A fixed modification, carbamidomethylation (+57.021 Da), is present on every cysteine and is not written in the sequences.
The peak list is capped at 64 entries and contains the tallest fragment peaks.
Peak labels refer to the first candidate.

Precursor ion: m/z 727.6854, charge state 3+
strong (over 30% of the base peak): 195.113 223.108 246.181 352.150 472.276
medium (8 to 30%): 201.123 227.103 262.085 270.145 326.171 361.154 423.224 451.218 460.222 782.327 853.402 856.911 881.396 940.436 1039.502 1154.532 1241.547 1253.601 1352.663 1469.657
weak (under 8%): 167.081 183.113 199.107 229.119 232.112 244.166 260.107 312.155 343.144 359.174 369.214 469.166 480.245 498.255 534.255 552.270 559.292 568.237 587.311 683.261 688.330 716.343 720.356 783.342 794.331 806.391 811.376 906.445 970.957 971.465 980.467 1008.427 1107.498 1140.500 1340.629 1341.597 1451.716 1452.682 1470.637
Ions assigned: {"246.181": "y2 +VK", "472.276": "y4 +PE", "716.343": "y6 +ED", "853.402": "y7 +H", "940.436": "y8 +S", "1039.502": "y9 +V", "1154.532": "y10 +D", "1253.601": "y11 +V", "1352.663": "y12 +V", "806.391": "y14 2+ +CV", "856.911": "y15 2+ +T", "906.445": "y16 2+ +V", "970.957": "y17 2+ +E", "223.108": "b2-H2O", "352.150": "b3-H2O", "451.218": "b4-H2O", "552.270": "b5-H2O", "183.113": "int(VT-H2O)", "199.107": "int(PE-CO)", "201.123": "int(VT)", "227.103": "int(PE)", "229.119": "int(EV)", "232.112": "int(CV-CO)", "260.107": "int(CV)", "262.085": "int(TC)", "326.171": "int(PEV)", "343.144": "int(VTC-H2O)", "359.174": "int(CVV)", "361.154": "int(VTC)", "460.222": "int(VTCV)", "469.166": "int(SHED)", "971.465": "y17 2+ 13C"}
Top candidate: [Acetyl]-TPEVTCVVVDVSHEDPEVK
Confidence: 60%
Measured neutral mass: 2180.034 Da

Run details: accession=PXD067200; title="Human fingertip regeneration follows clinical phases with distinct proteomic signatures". The analysed material came from Homo sapiens. Sample conditions: material: wound fluid; clinical group: fingertip amputation wound; treatment: silicone finger cap. For digestion, trypsin was used. Measured on Q Exactive HF.